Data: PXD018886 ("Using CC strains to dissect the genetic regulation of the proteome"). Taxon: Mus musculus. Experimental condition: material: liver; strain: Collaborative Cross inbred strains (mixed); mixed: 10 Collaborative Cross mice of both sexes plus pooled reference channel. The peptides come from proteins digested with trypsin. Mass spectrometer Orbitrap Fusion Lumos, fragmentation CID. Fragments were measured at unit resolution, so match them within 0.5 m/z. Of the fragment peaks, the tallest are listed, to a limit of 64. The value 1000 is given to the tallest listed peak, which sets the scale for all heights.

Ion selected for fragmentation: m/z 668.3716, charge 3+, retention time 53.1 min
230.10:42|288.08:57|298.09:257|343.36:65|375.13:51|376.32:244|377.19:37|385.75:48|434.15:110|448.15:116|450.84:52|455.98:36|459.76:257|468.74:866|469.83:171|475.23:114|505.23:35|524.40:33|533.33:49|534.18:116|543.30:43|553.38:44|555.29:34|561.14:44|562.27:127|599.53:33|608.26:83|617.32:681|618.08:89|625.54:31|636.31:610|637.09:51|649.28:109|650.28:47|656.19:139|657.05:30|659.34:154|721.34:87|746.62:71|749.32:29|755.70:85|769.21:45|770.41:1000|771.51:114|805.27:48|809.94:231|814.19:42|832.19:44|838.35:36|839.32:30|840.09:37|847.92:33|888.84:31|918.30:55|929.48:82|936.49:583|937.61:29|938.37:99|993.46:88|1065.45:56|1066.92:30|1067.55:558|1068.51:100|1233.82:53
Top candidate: [TMT6plex]-FAPPQPAETWSSVK[TMT6plex] (confident)
Elemental formula: C88[13C]8H145N19[15N]2O25; Precursor error: +0.0 ppm; Matched intensity: 60%; Protein: Carboxylic ester hydrolase (Ces1a, E9PYP1); Protein positions: 65-78; Measured neutral mass: 2002.093 Da
Peaks accounted for: y1 at 376.32, y2 at 475.23, y3 at 562.27, y4 at 649.28, y6 at 936.49, y6++ at 468.74, y7 at 1065.45, y7++ at 533.33, y9++ at 617.32, b2 at 448.15, b5 at 770.41, b6++ at 434.15, b7 at 938.37, b8 at 1067.55, b8++ at 534.18, y9-H2O++ at 608.26, b12-H2O++ at 755.70, y4 M+1 at 650.28, b5 M+1 at 771.51, y6 M+1 at 937.61, b8 M+1 at 1068.51